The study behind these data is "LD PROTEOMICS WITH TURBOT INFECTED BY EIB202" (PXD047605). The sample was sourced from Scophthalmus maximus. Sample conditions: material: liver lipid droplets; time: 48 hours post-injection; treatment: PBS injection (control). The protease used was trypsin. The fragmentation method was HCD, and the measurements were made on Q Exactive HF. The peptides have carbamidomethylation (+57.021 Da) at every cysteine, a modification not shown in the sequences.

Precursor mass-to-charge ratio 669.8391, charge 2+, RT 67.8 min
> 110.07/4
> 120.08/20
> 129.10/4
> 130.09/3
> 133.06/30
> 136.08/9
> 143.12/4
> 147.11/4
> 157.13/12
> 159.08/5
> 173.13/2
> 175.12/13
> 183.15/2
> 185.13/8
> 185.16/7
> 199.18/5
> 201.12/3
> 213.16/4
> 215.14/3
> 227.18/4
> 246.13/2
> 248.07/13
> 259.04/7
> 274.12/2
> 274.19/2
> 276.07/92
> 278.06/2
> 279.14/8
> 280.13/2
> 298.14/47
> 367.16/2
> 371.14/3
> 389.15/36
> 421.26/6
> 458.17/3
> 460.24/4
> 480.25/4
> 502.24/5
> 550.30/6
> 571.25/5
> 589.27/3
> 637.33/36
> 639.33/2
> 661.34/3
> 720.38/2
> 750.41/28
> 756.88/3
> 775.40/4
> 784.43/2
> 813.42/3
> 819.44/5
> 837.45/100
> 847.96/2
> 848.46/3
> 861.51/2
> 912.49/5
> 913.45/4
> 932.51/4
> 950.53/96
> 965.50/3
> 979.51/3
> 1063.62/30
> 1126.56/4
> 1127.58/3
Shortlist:
* DCILSISEFVR: 99%
Explained intensity: 69%
Backbone bonds with an ion: 9 of 10
Source protein: Uncharacterized protein (SMAX5B_015250, A0A2U9BW97)
Protein positions: 62-72
Protein's organism: Scophthalmus maximus
Neutral mass: 1337.664 Da
Residues whose order the peaks leave open: D1-C2
Fragment assignments: 120.08: F immonium, 173.13: int(LS-CO), 175.12: y1, 199.18: int(IL-CO), 201.12: int(LS), 227.18: int(IL), 246.13: int(CI-CO), 248.07: a2, 274.12: int(CI), 274.19: y2, 276.07: b2, 371.14: b3-H2O, 389.15: b3, 421.26: y3, 502.24: b4, 550.30: y4, 571.25: b5-H2O, 589.27: b5, 637.33: y5, 750.41: y6, 819.44: y7-H2O, 837.45: y7, 932.51: y8-H2O, 950.53: y8, 1063.62: y9